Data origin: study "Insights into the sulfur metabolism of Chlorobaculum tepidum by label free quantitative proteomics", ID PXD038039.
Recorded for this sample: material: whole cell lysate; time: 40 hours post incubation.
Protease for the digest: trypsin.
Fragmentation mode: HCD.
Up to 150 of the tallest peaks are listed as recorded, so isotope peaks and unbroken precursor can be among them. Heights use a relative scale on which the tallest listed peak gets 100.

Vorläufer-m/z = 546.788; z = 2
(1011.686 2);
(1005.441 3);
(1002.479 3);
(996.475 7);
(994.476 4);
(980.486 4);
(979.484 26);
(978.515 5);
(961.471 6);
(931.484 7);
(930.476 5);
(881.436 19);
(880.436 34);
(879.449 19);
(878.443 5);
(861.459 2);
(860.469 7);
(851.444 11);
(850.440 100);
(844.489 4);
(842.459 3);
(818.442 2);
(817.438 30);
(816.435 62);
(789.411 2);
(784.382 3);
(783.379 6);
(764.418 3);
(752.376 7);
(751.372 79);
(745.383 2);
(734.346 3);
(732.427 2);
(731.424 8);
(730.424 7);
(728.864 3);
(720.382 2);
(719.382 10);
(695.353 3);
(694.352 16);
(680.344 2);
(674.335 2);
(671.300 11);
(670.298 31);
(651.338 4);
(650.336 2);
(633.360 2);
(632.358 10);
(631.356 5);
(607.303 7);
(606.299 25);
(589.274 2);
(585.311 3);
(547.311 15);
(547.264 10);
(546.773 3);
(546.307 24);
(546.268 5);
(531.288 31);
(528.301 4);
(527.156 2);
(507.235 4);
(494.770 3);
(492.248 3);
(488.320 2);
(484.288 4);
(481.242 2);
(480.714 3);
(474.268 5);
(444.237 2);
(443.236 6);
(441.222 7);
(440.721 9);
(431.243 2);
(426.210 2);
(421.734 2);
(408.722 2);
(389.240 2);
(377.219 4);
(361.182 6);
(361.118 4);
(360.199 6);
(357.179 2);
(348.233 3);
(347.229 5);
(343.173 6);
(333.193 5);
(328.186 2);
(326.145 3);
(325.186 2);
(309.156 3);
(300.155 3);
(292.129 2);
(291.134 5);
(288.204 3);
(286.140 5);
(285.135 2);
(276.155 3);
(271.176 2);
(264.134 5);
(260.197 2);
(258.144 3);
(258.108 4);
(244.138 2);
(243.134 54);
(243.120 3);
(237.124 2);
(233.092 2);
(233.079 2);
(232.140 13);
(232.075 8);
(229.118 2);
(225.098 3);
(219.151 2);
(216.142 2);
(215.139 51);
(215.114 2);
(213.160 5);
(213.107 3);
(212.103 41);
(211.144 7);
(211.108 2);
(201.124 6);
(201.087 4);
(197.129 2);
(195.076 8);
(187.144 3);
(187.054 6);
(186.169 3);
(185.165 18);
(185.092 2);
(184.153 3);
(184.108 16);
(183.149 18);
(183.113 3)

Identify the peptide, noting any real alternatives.
IEVGYGLEGR
Match confidence: 99%

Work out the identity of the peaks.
{"232.140": "y2", "361.182": "y3", "474.268": "y4", "531.288": "y5", "694.352": "y6", "751.372": "y7", "850.440": "y8", "979.484": "y9", "243.134": "b2", "215.114": "y2-NH3", "343.173": "y3-H2O", "734.346": "y7-NH3", "961.471": "y9-H2O", "481.242": "y9-H2O^2", "215.139": "a2", "201.124": "EV-CO internal", "211.108": "EV-H2O internal", "229.118": "EV internal", "286.140": "EVG internal", "300.155": "GLE internal", "357.179": "GLEG internal", "216.142": "a2 iso1", "244.138": "b2 iso1", "695.353": "y6 iso1", "752.376": "y7 iso1", "851.444": "y8 iso1", "980.486": "y9 iso1"}
Probable co-eluting peptide: IVDLSSSIEK, 2+, precursor 545.80. Ions: b2 213.160, y2 276.155, b3 328.186, y3 389.240, b5 528.301, y6 650.336, y8 878.443